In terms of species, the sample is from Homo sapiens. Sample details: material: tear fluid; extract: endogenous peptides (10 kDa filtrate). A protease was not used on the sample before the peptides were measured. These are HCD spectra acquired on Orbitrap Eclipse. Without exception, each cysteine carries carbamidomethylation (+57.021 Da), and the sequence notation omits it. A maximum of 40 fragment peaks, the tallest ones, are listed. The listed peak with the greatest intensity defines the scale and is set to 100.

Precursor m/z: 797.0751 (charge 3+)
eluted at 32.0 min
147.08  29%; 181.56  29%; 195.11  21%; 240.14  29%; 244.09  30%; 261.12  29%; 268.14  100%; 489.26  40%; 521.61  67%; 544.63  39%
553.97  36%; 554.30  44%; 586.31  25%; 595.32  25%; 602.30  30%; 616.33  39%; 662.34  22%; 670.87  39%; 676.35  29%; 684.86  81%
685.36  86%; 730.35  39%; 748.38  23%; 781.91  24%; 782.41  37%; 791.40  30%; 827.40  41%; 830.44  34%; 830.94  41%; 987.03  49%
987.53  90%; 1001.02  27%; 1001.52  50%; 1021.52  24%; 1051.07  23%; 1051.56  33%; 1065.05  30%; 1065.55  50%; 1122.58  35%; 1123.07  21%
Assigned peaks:
* 268.14 = b2
* 685.36 = b12(2+) 13C
* 684.86 = b12(2+)
* 1065.55 = b19(2+) 13C
* 1001.52 = b18(2+) 13C
* 830.94 = b15(2+) 13C
* 827.40 = y7
* 730.35 = y6
* 616.33 = b11(2+)
* 782.41 = b14(2+) 13C
* 830.44 = b15(2+)
* 791.40 = p-NH3(3+)
* 1065.05 = b19(2+)
* 244.09 = y2-NH3
* 240.14 = a2
* 147.08 = y1
* 261.12 = y2
* 676.35 = b12-NH3(2+)
* 1001.02 = b18(2+)
* 781.91 = b14(2+)
* 1021.52 = y9
Shortlist:
1. [Gln->pyro-Glu]-QRPPKPGGHHRHPPPPPFQNQ (fairly high)
Calculated monoisotopic mass: 2388.2100 Da; Matched intensity: 56%; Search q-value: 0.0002; Measured neutral mass: 2388.203 Da; Order not fixed by the main ion series: Q1-R2, P3-R11, P16-F18